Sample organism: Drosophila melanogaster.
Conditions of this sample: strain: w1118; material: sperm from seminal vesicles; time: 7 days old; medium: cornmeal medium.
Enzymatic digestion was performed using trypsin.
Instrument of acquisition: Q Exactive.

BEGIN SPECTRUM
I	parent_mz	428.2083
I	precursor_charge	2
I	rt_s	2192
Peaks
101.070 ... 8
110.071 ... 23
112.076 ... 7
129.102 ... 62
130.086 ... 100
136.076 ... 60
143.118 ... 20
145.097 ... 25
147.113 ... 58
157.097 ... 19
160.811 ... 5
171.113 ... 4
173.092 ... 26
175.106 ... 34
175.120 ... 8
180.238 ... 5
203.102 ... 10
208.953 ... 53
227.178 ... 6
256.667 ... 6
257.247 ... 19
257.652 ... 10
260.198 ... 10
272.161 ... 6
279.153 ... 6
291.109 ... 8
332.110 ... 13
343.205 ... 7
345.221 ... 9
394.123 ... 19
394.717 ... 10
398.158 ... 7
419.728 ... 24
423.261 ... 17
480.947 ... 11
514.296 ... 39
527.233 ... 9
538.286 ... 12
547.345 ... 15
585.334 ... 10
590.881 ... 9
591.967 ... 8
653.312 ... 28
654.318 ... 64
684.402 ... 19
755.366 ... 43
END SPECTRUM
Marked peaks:
y1-H2O 129.10
y1-NH3 130.09
imm Y 136.08
y1 147.11
a2 175.11
b2 203.10
y2 260.20
int. TDD 332.11
int. DDY 394.12
y3 423.26
y4 538.29
y5 653.31
Interpretation: TTDDYLK
Assignment confidence: 99%
Also possible: none
Molecular formula: C37H58N8O15
Monoisotopic mass: 854.4022 Da
Precursor mass error: -0.1 ppm
Matched intensity: 43%
Bonds covered: 5 of 6
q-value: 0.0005
Protein match: Dynein heavy chain at 62B (Dhc62B, Q7KVA7)
Location: 718-724
Order not fixed by the main ion series: none